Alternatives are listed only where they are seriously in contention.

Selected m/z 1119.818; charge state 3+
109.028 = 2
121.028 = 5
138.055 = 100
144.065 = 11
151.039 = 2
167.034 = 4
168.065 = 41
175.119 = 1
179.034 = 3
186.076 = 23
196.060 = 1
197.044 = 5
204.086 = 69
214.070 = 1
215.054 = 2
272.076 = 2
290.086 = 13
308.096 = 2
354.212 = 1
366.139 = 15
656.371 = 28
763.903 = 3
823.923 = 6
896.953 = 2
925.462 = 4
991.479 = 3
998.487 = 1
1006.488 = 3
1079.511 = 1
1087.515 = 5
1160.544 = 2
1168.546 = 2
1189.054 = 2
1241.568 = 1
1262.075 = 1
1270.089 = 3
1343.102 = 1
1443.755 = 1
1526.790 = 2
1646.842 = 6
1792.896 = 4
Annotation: 175.119 -> y1+; 656.371 -> y6+; 354.212 -> y3-NH3+; 138.055 -> ox HexNAc fragment; 144.065 -> ox HexNAc fragment; 168.065 -> ox HexNAc-2H2O; 186.076 -> ox HexNAc-H2O; 204.086 -> ox HexNAc; 290.086 -> ox NeuGc-H2O; 308.096 -> ox NeuGc; 366.139 -> ox HexHexNAc; 823.923 -> Y1++; 896.953 -> Y1+Fuc++; 925.462 -> Y2++; 998.487 -> Y2+Fuc++; 1006.488 -> Y3++; 1087.515 -> Y4++; 1168.546 -> Y5++; 1443.755 -> Y0+; 1646.842 -> Y1+; 1792.896 -> Y1+Fuc+
Best match: [TMT6plex]-EN[Glycan:HexNAc4Hex4Fuc1NeuGc1]ISDPTSPVR [90%]
Molecular formula: C131[13C]4H222N21[15N]O75 | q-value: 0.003 | Precursor neutral mass: 3356.432 Da | Order not shown by the fragments: E1-D5, P6-V10

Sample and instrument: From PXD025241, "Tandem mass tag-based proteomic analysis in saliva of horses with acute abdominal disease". Sample species: Equus caballus. Recorded for this sample: material: saliva; mixed conditions: acute abdominal disease and healthy horses with pooled internal standard. The enzyme used for digestion was trypsin. Source instrument: Q Exactive Plus.